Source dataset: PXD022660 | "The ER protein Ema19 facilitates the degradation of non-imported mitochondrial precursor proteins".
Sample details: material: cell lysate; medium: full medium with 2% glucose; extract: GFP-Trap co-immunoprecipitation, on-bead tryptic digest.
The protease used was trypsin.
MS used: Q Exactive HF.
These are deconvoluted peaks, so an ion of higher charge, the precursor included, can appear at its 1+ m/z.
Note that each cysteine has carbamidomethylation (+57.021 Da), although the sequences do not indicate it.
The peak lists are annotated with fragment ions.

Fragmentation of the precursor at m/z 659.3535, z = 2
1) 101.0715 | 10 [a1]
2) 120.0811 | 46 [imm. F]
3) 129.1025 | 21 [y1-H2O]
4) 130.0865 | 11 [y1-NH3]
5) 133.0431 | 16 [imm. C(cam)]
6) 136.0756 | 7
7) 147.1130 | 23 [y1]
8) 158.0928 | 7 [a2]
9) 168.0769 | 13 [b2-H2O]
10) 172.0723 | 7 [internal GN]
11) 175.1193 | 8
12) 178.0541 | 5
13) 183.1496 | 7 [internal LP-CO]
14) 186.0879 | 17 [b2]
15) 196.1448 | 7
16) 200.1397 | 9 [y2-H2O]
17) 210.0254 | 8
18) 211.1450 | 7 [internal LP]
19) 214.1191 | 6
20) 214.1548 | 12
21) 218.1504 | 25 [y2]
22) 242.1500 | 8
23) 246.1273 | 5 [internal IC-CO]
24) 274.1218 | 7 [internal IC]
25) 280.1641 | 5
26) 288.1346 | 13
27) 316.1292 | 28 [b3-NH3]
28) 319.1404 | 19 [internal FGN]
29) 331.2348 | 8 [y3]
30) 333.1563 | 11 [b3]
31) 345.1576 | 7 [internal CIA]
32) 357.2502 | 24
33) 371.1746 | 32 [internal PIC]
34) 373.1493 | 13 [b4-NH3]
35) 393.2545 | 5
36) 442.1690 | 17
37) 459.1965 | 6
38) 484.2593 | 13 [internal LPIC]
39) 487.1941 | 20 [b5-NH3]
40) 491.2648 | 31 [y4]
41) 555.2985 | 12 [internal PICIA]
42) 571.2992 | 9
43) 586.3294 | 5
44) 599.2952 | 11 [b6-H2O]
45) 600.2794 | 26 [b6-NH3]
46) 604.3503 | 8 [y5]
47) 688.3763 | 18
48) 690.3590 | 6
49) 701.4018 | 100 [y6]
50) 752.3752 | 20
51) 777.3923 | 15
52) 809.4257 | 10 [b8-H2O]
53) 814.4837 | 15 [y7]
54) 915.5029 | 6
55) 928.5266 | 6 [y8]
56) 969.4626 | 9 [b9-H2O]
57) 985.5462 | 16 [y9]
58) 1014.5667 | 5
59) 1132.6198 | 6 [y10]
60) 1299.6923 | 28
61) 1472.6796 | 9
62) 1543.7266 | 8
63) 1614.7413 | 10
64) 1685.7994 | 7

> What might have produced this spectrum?
#1 QGFGNLPICIAK (confident, 99%)

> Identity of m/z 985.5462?
Ion y9 is the peak at m/z 985.5462: the last 9 residues (GNLPICIAK), charge 1+.

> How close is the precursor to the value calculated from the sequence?
The expected m/z is 659.3528, making the error +1.0 ppm.